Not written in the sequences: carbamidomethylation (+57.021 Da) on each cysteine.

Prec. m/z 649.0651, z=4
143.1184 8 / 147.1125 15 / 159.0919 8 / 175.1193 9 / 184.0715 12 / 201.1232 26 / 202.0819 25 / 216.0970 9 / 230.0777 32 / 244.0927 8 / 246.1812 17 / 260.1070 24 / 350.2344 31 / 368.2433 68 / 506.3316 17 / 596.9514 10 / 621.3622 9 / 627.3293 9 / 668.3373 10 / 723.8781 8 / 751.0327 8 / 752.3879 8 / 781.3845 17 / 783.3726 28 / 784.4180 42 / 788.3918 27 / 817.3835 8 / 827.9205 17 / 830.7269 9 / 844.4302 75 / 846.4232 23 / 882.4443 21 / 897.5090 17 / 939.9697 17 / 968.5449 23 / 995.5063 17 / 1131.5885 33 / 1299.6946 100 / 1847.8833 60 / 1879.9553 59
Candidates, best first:
1. NDLNEEPQHFTHYAIYDFIVK (high, 99%)
Chemical formula: C120H169N29O36
Error: +1.1 ppm
Matched intensity: 30%
Organism: Homo sapiens
Neutral mass: 2592.231 Da
Peak annotations: 147.11 is y1+, 246.18 is y2+, 506.33 is y4+, 621.36 is y5+, 784.42 is y6+, 897.51 is y7+, 968.54 is y8+, 939.97 is y15++, 751.03 is y18+++, 230.08 is b2+, 783.37 is b19+++, 882.44 is y14-H2O++, 995.51 is y16-H2O++, 202.08 is a2+

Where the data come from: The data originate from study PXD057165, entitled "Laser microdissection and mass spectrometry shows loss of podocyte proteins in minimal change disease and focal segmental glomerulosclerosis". Sample: Homo sapiens. Conditions of this sample: material: kidney glomeruli (laser-microdissected, FFPE biopsy); clinical group: control (time zero kidney transplant). Digestion enzyme: trypsin. The instrument in this experiment was Q Exactive.